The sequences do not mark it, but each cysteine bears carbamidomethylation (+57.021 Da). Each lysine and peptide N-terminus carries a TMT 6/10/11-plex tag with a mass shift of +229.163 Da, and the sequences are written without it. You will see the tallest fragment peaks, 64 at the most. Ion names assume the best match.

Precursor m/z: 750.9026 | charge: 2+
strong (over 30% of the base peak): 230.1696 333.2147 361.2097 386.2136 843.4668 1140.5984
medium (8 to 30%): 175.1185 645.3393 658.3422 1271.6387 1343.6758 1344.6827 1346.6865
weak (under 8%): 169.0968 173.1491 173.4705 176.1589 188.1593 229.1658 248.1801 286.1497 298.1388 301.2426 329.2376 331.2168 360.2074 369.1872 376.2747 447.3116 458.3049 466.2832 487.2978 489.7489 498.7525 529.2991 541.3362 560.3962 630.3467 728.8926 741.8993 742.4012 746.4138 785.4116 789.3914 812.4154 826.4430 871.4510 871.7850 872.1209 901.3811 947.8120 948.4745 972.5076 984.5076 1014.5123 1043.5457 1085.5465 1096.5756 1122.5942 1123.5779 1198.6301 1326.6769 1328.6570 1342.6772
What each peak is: 175.1185 is y1 | 487.2978 is y4 | 746.4138 is y7 | 843.4668 is y8 | 972.5076 is y9 | 1043.5457 is y10 | 1140.5984 is y11 | 361.2097 is b1 | 529.2991 is b3 | 658.3422 is b4 | 812.4154 is b6 | 1014.5123 is b8 | 1085.5465 is b9 | 1198.6301 is b10 | 286.1497 is y2-NH3 | 826.4430 is y8-NH3 | 1122.5942 is y11-H2O | 1123.5779 is y11-NH3 | 333.2147 is a1 | 630.3467 is a4 | 741.8993 is parent-H2O^2+ | 169.0968 is internal-PA | 298.1388 is internal-PAE | 230.1696 is tag ion | 742.4012 is parent-H2O^2+ M+1
Match: MPAEPGTTALQR
Reliability: firm
Other contenders: n/a
Chemical formula: C61[13C]4H110N17[15N]O20S
Precursor error: -4.2 ppm
Share of listed intensity explained: 65%
Bond coverage: 10 of 11
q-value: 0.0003
From protein: Putative mitochondrial succinate-fumarate transporter protein (CTHT_0021790, G0S3M5)
Position in protein: 250-261
Organism: Chaetomium thermophilum
Precursor neutral mass: 1499.791 Da
Order not fixed by the main ion series: none

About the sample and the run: Organism(s): Thermochaetoides thermophila. Sample conditions: strain: CGMCC 3.17990; material: mycelium; medium: CCM medium; time: 3 days growth; temperature: 30, 50 and 55 °C mixed in one TMT set; fraction: 4. The proteins had been digested by trypsin. Instrument = Q Exactive Plus; fragmentation = HCD.